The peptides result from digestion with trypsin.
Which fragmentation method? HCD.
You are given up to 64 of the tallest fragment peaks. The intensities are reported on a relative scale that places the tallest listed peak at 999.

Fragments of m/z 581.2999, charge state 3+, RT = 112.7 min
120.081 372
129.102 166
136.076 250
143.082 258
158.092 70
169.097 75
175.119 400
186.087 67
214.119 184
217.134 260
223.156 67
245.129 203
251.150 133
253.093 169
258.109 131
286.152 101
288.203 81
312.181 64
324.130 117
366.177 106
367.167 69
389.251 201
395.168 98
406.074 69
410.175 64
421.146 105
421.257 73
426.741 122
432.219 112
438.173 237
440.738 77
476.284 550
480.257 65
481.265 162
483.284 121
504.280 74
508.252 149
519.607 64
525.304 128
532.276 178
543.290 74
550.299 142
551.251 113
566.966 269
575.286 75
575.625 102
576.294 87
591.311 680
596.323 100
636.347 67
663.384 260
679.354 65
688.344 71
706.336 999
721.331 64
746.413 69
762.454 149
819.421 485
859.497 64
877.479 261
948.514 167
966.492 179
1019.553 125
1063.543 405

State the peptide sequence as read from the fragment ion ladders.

The neutral mass calculated from the precursor m/z 581.2999 and charge 3+ is 1740.878 Da.

y ions: C-terminus first, starting mass water plus a proton (19.018):
y1 175.119: +156.101 = R
y2 288.203: +113.084 = L/I
y3 389.251: +101.048 = T
y4 476.284: +87.033 = S
y5 591.311: +115.027 = D
y6 706.336: +115.025 = D
y7 819.421: +113.085 = L/I
y8 966.492: +147.071 = F
y9 1063.543: +97.051 = P
What remains between the final y ion and the whole peptide (MH+)? 678.34 = a gap, not read here

Reading the b ions from the N-terminus, with a proton (1.007) as the start:
b2 186.087: +185.080 = a gap, perhaps A + N, or G + Q
b4 438.173: +252.086 = a gap, perhaps D + H
b6 679.354: +241.181 = a gap, perhaps K + L/I

These steps get as far as [185.080][252.086][241.181]PFLDDSTLR, leaving the gaps open. Mass does not tell L from I, so L stands for either.

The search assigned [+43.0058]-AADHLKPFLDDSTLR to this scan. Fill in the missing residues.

- [+43.0058]-AA: calculated 185.080, observed 185.080
- DH: calculated 252.086, observed 252.086
- LK: calculated 241.179, observed 241.181
Its calculated mass is 1740.879 Da, and the precursor gives 1740.878.

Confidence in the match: 99%
Peak identities: y6 (706.336) | y5 (591.311) | y4 (476.284) | y7 (819.421) | y9 (1063.543) | y1 (175.119) | immonium F (120.081) | int. PF-CO (217.134) | b4 (438.173) | int. PF (245.129) | y3 (389.251) | y8 (966.492) | y9 2+ (532.276) | int. DH (253.093) | y12 3+ (481.265) | int. HL (251.150) | int. ADH (324.130) | int. DHL (366.177) | prec-NH3 3+ (575.625) | y10 2+ (596.323) | b10 2+ (576.294) | y2 (288.203) | y14 3+ (543.290) | a2 (158.092) | int. HL-CO (223.156) | b2 (186.087) | b6 (679.354) | y13 3+ (519.607)